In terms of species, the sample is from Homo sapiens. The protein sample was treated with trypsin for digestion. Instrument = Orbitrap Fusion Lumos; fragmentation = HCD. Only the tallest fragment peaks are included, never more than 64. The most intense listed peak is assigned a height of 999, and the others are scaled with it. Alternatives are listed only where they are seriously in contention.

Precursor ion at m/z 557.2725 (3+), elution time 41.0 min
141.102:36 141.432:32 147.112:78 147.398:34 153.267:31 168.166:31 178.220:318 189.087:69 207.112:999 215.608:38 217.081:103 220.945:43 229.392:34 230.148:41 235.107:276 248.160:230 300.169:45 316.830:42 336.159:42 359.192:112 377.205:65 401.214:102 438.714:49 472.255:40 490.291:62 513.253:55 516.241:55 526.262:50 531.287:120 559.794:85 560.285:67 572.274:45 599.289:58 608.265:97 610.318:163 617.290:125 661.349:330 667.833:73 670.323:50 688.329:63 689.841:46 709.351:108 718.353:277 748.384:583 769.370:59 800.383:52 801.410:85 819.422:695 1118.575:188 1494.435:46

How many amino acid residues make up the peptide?
The peptide is 15 residues long.

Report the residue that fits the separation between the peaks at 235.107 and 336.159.
The difference is 101.052, which corresponds to threonine (T), residue mass 101.048.

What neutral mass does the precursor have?
1668.796 Da, obtained as 3 × (m/z − 1.00728).

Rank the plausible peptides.
AYTDTGK[GG]ASGNLETK (very high)

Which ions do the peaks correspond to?
y1 (147.112), y2 (248.160), y3 (377.205), y4 (490.291), y6 (661.349), y7 (748.384), y8 (819.422), y9^2 (531.287), y10 (1118.575), y10^2 (559.794), y11^2 (610.318), y12^2 (667.833), y13^2 (718.353), b2 (235.107), b3 (336.159), y2-18 (230.148), y3-18 (359.192), y8-18 (801.410), y8-18^2 (401.214), y13-18^2 (709.351), a2 (207.112), TD-28 internal (189.087), TD internal (217.081), GK[GG] internal (300.169), TGK[GG]A internal (472.255), DTGK[GG] internal (516.241)

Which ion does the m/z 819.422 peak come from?
m/z 819.422 is identified as y8, representing the last 8 residues (ASGNLETK), charge 1+.